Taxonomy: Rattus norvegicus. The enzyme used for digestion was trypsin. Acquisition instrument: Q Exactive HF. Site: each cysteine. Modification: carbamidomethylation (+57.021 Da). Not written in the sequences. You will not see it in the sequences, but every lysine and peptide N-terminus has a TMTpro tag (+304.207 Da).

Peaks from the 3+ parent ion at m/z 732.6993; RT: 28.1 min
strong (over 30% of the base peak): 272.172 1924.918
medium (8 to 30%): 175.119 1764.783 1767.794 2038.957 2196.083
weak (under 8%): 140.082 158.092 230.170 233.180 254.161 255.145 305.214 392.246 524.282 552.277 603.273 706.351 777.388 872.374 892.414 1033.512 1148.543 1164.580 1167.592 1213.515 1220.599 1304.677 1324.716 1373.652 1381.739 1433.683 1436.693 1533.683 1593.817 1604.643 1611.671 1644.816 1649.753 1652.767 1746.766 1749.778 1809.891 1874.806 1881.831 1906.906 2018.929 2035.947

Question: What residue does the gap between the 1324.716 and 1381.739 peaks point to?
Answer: The residue mass of glycine (G) is 57.021, which matches the gap of 57.023.

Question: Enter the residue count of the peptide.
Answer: Peptide length = 15 residues.

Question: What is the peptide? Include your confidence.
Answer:
  SCPGADKGPDTDDPR, 99%

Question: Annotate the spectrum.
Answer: y2 272.172 | b13 1924.918 | y1 175.119 | precursor 2196.083 | b6 892.414 | b10 1593.817 | y2-17 255.145 | b2 552.277 | b12 1809.891 | b7 1324.716 | b1 392.246 | y5 603.273 | b8 1381.739 | y2-18 254.161 | b13-18 1906.906 | y9 1304.677 | y8 872.374 | b5 777.388 | a2 524.282 | tag ion 305.214 | b4 706.351 | y13 1644.816 | y1-17 158.092

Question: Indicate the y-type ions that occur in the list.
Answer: y1, y2, y5, y8, y9 and y13.

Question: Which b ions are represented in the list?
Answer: b1, b2, b4, b5, b6, b7, b8, b10, b12 and b13.

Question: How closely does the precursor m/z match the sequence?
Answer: The calculated m/z equals 732.6997; accordingly, the error equals -0.6 ppm.

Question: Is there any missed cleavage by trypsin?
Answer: Missed cleavages: 1; C-terminal to K7.